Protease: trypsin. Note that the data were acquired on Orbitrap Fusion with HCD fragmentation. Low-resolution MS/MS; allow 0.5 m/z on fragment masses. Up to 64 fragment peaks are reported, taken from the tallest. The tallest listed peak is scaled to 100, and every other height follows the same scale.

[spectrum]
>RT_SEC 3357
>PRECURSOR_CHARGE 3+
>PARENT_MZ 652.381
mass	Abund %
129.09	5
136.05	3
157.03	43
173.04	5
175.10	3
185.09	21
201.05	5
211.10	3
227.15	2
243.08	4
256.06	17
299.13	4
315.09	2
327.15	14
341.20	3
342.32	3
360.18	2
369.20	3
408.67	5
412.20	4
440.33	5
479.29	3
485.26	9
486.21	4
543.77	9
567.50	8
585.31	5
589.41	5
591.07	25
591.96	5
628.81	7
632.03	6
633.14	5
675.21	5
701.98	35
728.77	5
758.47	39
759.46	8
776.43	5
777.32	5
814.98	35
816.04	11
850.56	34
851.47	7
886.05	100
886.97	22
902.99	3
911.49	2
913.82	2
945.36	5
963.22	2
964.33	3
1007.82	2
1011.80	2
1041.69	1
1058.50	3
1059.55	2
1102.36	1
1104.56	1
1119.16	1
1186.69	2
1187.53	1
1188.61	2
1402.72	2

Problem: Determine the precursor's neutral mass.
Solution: By the relation M = (m/z − 1.00728) × 3, M is 1954.121 Da.

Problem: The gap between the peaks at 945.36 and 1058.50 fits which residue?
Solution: The spacing of 113.14 matches leucine or isoleucine (L/I), whose residue mass is 113.08.

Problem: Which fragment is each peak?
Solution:
408.67 y7(2+)
945.36 y8 +E
1058.50 y9 +L
1186.69 y10 +K
1402.72 y12 +SE
701.98 y12(2+)
758.47 y13(2+) +I
814.98 y14(2+) +L
543.77 y14(3+)
850.56 y15(2+) +A
886.05 y16(2+) +A
591.07 y16(3+)
628.81 y17(3+) +I
185.09 b2 +AI
256.06 b3 +A
327.15 b4 +A
315.09 y3-NH3
157.03 a2
299.13 a4
412.20 a5
1059.55 y9 isotope
1187.53 y10 isotope

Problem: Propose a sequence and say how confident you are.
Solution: AIAALISEKLETLRNQGK, 0.99

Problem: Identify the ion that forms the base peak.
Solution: The signal at m/z 886.05 is annotated y16(2+): the last 16 residues (AALISEKLETLRNQGK), charge 2+.

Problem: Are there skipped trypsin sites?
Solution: The chain stayed uncut after K9 and R14, which makes 2.

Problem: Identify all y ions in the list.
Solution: y7, y8, y9, y10, y12, y13, y14, y15, y16 and y17.

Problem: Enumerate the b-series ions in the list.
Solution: b2, b3 and b4.